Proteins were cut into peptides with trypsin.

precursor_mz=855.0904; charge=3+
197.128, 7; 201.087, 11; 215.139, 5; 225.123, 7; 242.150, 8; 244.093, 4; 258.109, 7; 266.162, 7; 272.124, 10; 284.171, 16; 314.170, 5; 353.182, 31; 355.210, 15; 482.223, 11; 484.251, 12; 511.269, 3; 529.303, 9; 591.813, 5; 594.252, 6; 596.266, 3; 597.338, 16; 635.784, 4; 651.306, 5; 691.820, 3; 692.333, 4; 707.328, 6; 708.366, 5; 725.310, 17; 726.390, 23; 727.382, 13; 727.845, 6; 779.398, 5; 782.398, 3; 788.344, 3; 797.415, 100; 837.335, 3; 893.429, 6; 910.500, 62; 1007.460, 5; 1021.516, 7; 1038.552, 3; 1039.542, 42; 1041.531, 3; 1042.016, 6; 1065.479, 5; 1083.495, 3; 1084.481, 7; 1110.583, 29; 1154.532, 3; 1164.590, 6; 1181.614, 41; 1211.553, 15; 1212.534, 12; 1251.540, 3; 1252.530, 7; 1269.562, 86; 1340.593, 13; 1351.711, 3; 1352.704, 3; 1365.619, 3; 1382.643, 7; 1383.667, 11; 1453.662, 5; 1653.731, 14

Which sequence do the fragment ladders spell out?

With a charge of 3+, the precursor at m/z 855.0904 amounts to 2562.249 Da as a neutral molecule.

From a start of water plus a proton (19.018), the y ions read from the C-terminal end:
y2 284.171: +265.153 = perhaps H + K (order unknown)
y3 355.210: +71.039 = A
y4 484.251: +129.041 = E
y5 597.338: +113.087 = L/I
y6 726.390: +129.052 = E
y7 797.415: +71.025 = A
y8 910.500: +113.085 = L/I
y9 1039.542: +129.042 = E
y10 1110.583: +71.041 = A
y11 1181.614: +71.031 = A
y13 1351.711: +170.097 = perhaps A + V, or G + L/I (order unknown)
Between the last y ion and the whole peptide (MH+): 1211.55 = a gap, not read here

From the N-terminus, the b series, with one proton (1.007) as its origin:
b? 225.123: +224.116 = a gap, not read here
b? 353.182: +128.059 = Q
b? 482.223: +129.041 = E
b? 596.266: +114.043 = N
b? 725.310: +129.044 = E
b? 1083.495: +358.185 = a gap, not read here
b? 1212.534: +129.039 = E
b? 1269.562: +57.028 = G
b? 1382.643: +113.081 = L/I
b? 1453.662: +71.019 = A

Sequence with mass gaps: <gap 224.116>QENE<gap 358.185>EGLAAELAELEA<gap 265.153>. L stands for leucine or isoleucine, which have the same mass.

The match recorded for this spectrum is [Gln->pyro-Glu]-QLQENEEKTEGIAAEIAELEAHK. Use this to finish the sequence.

[Gln->pyro-Glu]-QL weighs 224.116, for the gap of 224.116.
EKT weighs 358.185, for the gap of 358.185.
HK weighs 265.154, for the gap of 265.153.
Peptide mass: 2562.245 Da (calculated).

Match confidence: confident
Fragment annotation:
797.415 y7
1269.562 b11
910.500 y8
1039.542 y9
1181.614 y11
353.182 b3
1110.583 y10
726.390 y6
725.310 b6
284.171 y2
597.338 y5
355.210 y3
484.251 y4
1212.534 b10
201.087 internal AE
482.223 b4
272.124 internal AAE
242.150 internal LQ
258.109 internal QE
266.162 y2-H2O
197.128 a2
1252.530 b11-NH3
1382.643 b12
1021.516 y9-H2O
225.123 b2
1164.590 y11-NH3
1453.662 b13
779.398 y7-H2O
708.366 y6-H2O
1065.479 b9-H2O
314.170 internal AEI
244.093 internal EN
1352.704 y13 13C
1083.495 b9
1365.619 b12-NH3
1041.531 y19^2
837.335 b7-NH3
596.266 b5
1351.711 y13
691.820 b12^2
782.398 y15-H2O^2
511.269 y9-H2O^2
1251.540 b11-H2O